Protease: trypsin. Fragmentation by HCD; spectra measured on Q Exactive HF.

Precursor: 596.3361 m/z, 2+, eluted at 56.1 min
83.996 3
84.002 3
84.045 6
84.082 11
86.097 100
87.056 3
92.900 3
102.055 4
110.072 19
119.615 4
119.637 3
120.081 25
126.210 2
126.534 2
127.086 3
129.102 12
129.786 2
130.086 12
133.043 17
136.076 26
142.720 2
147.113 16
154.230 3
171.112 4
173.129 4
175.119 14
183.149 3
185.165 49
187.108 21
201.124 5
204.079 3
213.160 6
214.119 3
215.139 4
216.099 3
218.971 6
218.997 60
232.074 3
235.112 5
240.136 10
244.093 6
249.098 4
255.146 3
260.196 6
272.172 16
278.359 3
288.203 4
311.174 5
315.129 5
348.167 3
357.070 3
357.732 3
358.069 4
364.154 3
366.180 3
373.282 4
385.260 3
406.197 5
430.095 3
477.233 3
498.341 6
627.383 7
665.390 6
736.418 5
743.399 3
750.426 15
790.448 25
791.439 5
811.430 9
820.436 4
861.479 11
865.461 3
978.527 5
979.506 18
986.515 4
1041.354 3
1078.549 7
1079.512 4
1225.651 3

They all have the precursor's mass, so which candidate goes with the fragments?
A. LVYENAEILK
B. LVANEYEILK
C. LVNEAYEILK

C; LVNEAYEILK. Matched b and y ions by option: 5 for A, 6 for B and 8 for C.

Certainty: almost certain
Fragment ions: y1 = 147.113 | y2 = 260.196 | y3 = 373.282 | y5 = 665.390 | y6 = 736.418 | y7 = 865.461 | y8 = 979.506 | b2 = 213.160 | y1-H2O = 129.102 | y1-NH3 = 130.086 | a2 = 185.165 | int(NEA) = 315.129 | int(YEI) = 406.197 | int(AYEI) = 477.233 | imm E-H2O = 84.045 | imm K-NH3 = 84.082 | imm L/I = 86.097 | imm N = 87.056 | imm E = 102.055 | imm Y = 136.076